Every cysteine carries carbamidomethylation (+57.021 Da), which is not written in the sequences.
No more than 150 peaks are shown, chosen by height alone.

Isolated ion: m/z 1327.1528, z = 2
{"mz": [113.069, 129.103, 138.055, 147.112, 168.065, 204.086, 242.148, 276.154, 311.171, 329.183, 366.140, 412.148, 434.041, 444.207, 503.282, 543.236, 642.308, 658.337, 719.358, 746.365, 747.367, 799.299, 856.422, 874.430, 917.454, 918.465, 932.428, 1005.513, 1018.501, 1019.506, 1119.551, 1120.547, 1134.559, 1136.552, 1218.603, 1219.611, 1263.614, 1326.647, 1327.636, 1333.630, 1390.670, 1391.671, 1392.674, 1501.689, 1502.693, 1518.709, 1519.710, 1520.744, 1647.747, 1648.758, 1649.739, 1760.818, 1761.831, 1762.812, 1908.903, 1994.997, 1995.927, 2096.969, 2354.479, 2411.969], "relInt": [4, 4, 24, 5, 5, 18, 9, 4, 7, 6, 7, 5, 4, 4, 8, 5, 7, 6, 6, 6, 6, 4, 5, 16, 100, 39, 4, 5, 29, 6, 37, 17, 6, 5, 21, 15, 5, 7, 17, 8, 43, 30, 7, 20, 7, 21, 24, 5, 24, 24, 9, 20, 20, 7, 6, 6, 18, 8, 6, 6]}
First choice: LQSLDTSFLEQGDVTTPTSEQVEK as its M+1 isotope
Chance of being right: 85%
Mods: none | Explained intensity: 77% | Bonds covered: 16 of 23 | Protein match: Mevalonate kinase (MVK, Q03426)
Marked peaks:
917.454  y8
1390.670  y13
918.465  y8 isotope
1119.551  y10
1391.671  y13 isotope
1018.501  y9
1647.747  y15
1519.710  y14 isotope
1648.758  y15 isotope
1518.709  y14
1218.603  y11
1761.831  y16 isotope
1760.818  y16
1501.689  y14-NH3
1120.547  y10 isotope
874.430  b8-H2O
1219.611  y11 isotope
242.148  b2
1333.630  y12
503.282  y4
1502.693  y14-NH3 isotope
642.308  int(PTSEQV)
311.171  b3-H2O
1326.647  p 2+
1392.674  y13 2nd isotope
1019.506  y9 isotope
719.358  y6
658.337  b6
1134.559  b10
329.183  b3
147.112  y1
1005.513  b9
543.236  int(PTSEQ)
444.207  int(QSLD)
276.154  y2
129.103  y1-H2O

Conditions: Biological source: Homo sapiens. Conditions of this sample: fraction: 04. The proteins had been digested by trypsin. Fragmentation method: HCD.